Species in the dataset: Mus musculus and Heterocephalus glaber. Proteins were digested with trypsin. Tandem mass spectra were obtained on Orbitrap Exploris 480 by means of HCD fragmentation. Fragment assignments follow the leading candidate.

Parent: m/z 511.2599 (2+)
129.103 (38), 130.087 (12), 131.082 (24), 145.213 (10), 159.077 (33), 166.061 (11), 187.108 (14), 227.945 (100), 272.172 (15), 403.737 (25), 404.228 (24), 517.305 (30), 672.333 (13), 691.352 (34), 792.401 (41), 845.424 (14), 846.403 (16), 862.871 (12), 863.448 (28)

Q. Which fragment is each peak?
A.
404.228  y3 +QTR
517.305  y4 +L
691.352  y5 +C[Propionamide]
792.401  y6 +T
863.448  y7 +A
159.077  b2 +SA
845.424  y7-H2O
846.403  y7-NH3
131.082  a2

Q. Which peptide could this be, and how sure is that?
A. SAATC[Propionamide]LQTR
Confidence in the match: 85%